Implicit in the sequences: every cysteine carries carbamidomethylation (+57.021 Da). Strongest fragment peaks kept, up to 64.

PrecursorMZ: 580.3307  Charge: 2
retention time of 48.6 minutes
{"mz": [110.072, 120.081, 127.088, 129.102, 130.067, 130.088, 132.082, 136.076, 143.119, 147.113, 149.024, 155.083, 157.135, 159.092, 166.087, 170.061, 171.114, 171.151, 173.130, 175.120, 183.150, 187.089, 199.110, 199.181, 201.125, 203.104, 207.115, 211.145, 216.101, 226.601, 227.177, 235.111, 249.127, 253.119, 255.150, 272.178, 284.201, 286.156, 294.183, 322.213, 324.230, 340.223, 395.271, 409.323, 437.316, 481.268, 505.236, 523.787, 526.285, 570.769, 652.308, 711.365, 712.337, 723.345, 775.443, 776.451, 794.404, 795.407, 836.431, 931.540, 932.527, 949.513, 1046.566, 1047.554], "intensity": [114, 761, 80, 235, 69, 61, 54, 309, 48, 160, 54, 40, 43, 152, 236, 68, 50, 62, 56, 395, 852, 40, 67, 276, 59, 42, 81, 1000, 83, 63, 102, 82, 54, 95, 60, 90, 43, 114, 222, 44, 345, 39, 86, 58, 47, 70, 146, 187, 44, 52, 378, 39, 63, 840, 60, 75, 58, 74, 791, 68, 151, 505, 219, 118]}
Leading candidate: IPLIAFSQDR
P(correct): 0.99
Other possibilities: n/a
Calculated monoisotopic mass: 1158.6397 Da; Mass error: +6.2 ppm; Intensity explained: 63%; Bonds covered: 7 of 9; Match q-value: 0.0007; Neutral mass: 1158.647 Da
Peak labels: b2 = 211.145, a2 = 183.150, y6 = 723.345, y7 = 836.431, F immonium = 120.081, y8 = 949.513, y1 = 175.120, y5 = 652.308, b3 = 324.230, internal LI-CO = 199.181, y9 = 1046.566, y9^2 = 523.787, y4 = 505.236, internal LI = 227.177, internal SQ = 216.101, b4 = 437.316

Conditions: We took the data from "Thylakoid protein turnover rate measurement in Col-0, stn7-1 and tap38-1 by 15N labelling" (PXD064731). This sample is of Arabidopsis thaliana origin. Conditions of this sample: strain: Col-0; genotype: wild type; treatment: 15N metabolic labelling. Protein digestion was performed with trypsin. Note that the data were acquired on Orbitrap Exploris 240 with HCD fragmentation.